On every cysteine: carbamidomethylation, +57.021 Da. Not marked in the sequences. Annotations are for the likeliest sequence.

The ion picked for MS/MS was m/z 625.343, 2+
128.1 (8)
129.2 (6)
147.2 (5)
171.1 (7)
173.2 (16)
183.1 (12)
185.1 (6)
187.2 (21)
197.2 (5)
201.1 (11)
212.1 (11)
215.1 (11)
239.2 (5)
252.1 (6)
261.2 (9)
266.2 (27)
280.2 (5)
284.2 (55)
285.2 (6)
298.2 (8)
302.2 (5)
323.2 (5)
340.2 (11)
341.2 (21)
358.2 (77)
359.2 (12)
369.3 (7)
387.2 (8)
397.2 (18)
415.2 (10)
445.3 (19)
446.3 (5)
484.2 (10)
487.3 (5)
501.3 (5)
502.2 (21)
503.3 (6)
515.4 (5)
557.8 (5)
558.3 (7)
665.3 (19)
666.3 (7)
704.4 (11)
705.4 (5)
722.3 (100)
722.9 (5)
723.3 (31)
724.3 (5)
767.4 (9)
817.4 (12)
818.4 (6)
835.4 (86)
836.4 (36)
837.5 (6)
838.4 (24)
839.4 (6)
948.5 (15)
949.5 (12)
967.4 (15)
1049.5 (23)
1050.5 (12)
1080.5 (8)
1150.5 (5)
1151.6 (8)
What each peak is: y1 (147.2), y2 (261.2), y3 (358.2), y4 (445.3), y5 (502.2), y6 (665.3), y7 (722.3), y8 (835.4), y9 (948.5), y10 (1049.5), y11 (1150.5), b2 (201.1), b3 (302.2), b4 (415.2), y3-H2O (340.2), y3-NH3 (341.2), y5-H2O (484.2), y7-H2O (704.4), y8-H2O (817.4), b2-H2O (183.1), b3-H2O (284.2), b4-H2O (397.2), a2 (173.2), a4 (387.2), y3 13C (359.2), y4 13C (446.3), y5 13C (503.3), y6 13C (666.3), y8 13C (836.4), y10 13C (1050.5)
Top hit: VTTIIGYGSPNK, confident, 99%
Mods: none; Molecular formula: C56H92N14O18; Bond coverage: 11 of 11; Residues whose order the peaks leave open: none

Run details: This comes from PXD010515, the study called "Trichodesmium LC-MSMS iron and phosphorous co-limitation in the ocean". organism=Trichodesmium erythraeum IMS101. Sample details: strain: IMS101. The digesting enzyme was trypsin. Spectra were acquired on Orbitrap Fusion. The fragment scans are low resolution (about ±0.5 m/z).